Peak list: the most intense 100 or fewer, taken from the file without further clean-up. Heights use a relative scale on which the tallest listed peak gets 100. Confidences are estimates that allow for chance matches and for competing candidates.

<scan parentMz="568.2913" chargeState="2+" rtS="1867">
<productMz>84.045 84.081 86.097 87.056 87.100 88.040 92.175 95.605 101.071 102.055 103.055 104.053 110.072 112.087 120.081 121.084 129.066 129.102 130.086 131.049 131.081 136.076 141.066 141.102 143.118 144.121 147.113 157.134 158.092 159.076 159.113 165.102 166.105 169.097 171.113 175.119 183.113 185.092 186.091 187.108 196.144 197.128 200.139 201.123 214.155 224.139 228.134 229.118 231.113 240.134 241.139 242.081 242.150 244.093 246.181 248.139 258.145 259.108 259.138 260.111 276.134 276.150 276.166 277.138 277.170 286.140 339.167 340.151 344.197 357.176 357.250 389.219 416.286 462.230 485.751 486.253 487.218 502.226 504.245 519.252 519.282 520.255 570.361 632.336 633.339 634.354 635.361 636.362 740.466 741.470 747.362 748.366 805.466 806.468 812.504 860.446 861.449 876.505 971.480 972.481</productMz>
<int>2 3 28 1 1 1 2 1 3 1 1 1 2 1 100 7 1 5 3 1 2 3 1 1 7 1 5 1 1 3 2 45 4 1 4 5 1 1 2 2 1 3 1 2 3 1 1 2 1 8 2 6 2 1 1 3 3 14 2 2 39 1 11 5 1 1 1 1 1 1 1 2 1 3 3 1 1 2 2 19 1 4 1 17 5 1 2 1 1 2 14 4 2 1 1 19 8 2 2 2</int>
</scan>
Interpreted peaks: 175.119 -> y1+ | 276.166 -> y2+ | 462.230 -> y4+ | 519.252 -> y5+ | 632.336 -> y6+ | 747.362 -> y7+ | 860.446 -> y8+ | 276.134 -> b2+ | 389.219 -> b3+ | 504.245 -> b4+ | 158.092 -> y1-NH3+ | 259.138 -> y2-NH3+ | 502.226 -> y5-NH3+ | 971.480 -> y9-NH3+ | 485.751 -> y9-H2O++ | 259.108 -> b2-NH3+ | 487.218 -> b4-NH3+ | 248.139 -> a2+ | 143.118 -> internal IG-CO | 171.113 -> internal IG | 201.123 -> internal LD-CO | 214.155 -> internal QL-CO | 228.134 -> internal IGG | 229.118 -> internal LD | 242.150 -> internal QL | 244.093 -> internal GGE | 286.140 -> internal DIG | 357.176 -> internal QLD | 84.045 -> imm E-H2O | 86.097 -> imm L/I | 88.040 -> imm D | 101.071 -> imm Q | 102.055 -> imm E | 112.087 -> imm R-NH3 | 120.081 -> imm F | 87.100 -> imm L/I isotope | 121.084 -> imm F isotope | 144.121 -> internal IG-CO isotope | 260.111 -> b2-NH3+ isotope | 277.138 -> b2+ isotope | 277.170 -> y2+ isotope | 486.253 -> y9-H2O++ isotope | 520.255 -> y5+ isotope | 633.339 -> y6+ isotope | 748.366 -> y7+ isotope | 861.449 -> y8+ isotope | 972.481 -> y9-NH3+ isotope
Call: FQLDIGGETR
Confidence: 0.99
Formula: C49H78N14O17; Monoisotopic mass: 1134.5669 Da; Precursor mass error: +1.0 ppm; Share of listed intensity explained: 72%; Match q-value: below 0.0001; Species: Aliivibrio salmonicida; Observed mass: 1134.568 Da

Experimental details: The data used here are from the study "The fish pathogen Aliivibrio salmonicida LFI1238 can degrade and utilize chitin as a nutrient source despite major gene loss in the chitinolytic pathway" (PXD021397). The sample originates from Aliivibrio salmonicida LFI1238. The proteins had been digested by trypsin. MS/MS on Q Exactive, fragmentation by HCD.